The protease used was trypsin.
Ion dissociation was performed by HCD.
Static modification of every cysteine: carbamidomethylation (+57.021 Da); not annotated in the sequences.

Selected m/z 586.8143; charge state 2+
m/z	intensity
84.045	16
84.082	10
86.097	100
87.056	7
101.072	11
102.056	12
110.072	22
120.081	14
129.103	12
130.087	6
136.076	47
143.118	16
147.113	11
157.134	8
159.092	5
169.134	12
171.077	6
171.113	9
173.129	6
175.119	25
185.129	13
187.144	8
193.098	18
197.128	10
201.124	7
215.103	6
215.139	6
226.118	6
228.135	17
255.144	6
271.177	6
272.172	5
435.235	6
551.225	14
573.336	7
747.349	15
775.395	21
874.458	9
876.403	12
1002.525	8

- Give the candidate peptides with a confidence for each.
  * GLGAVSDTISPR (90%)

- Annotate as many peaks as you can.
  - y1 +R, 175.119
- y2 +P, 272.172
- y5 +TIS, 573.336
- y7 +SD, 775.395
- y8 +V, 874.458
- y10 +GA, 1002.525
- b2 +GL, 171.113
- b3 +G, 228.135
- y2-17, 255.144
- a2, 143.118
- internal-IS-28, 173.129
- internal-TI-28, 187.144
- internal-TI-18, 197.128
- internal-IS, 201.124
- internal-TI, 215.139
- immonium L/I, 86.097

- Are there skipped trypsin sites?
  None present.

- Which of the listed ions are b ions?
  b2 and b3.